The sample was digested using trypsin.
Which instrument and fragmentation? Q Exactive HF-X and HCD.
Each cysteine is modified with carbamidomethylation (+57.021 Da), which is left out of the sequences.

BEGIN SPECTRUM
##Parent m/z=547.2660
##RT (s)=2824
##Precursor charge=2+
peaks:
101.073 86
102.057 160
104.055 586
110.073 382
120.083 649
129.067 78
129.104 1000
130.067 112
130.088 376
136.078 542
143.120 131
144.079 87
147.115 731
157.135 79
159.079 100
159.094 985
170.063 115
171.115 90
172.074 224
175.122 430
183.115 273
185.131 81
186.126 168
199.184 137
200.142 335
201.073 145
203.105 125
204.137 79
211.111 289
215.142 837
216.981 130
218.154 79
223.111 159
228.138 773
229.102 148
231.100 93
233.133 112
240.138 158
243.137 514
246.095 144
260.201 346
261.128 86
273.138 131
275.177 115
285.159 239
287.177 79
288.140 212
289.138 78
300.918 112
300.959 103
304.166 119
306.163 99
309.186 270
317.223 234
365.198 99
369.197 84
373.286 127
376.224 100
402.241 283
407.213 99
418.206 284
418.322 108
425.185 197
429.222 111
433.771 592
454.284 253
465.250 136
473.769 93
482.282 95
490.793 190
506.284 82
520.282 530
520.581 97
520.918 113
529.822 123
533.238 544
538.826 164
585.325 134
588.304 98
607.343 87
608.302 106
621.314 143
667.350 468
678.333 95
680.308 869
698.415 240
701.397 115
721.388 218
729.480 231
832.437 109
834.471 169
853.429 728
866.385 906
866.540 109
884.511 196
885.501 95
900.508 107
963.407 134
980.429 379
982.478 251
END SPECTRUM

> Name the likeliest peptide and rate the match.
1. INWFDQDR (confidence 0.99)

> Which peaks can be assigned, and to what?
175.122 (y1), 418.206 (y3), 533.238 (y4), 680.308 (y5), 866.385 (y6), 980.429 (y7), 228.138 (b2), 425.185 (y6-NH3++), 963.407 (y7-NH3), 211.111 (b2-NH3), 200.142 (a2), 101.073 (immonium Q), 120.083 (immonium F), 159.094 (immonium W)
Likely also present: LNHGWILLK (2+, m/z 547.34): 147.115 (y1), 260.201 (y2), 365.198 (b3), 373.286 (y3), 608.302 (b5), 721.388 (b6), 834.471 (b7), 866.540 (y7)